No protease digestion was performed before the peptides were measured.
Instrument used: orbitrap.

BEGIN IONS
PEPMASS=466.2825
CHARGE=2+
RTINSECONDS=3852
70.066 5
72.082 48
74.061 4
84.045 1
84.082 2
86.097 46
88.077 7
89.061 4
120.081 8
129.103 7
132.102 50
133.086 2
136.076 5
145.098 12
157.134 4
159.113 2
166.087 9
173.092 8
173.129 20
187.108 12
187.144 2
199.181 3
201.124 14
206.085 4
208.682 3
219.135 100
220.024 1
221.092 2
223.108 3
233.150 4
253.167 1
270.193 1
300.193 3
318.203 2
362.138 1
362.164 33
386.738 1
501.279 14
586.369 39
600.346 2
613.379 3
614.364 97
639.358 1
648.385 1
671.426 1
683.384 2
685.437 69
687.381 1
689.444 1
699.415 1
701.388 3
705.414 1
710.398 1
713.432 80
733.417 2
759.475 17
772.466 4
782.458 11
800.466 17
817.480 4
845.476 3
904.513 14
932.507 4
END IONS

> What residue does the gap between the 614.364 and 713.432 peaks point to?
The step is 99.068; valine (V) has residue mass 99.068 and matches it.

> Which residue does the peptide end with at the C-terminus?
Leucine or isoleucine (L/I)

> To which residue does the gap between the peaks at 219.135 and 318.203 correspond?
The match is valine (V): gap 99.068, residue mass 99.068.

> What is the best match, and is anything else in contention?
IRSSGIVSL - very strong, 99%

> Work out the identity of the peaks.
- y2, 219.135
- b6, 614.364
- b7, 713.432
- a7, 685.437
- y1, 132.102
- imm. V, 72.082
- imm. L/I, 86.097
- a6, 586.369
- b8, 800.466
- b5, 501.279
- y2-H2O, 201.124
- int(VS), 187.108
- b8-H2O, 782.458
- a8, 772.466
- y3-H2O, 300.193
- y3, 318.203
- int(VS-CO), 159.113
- b2-NH3, 253.167
- b2, 270.193

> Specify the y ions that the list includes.
y1, y2 and y3.

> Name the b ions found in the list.
b2, b5, b6, b7 and b8.

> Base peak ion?
m/z 219.135 = y2; the last 2 residues (SL), charge 1+.

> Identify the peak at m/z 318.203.
The identity of the m/z 318.203 peak is y3: the last 3 residues (VSL), charge 1+.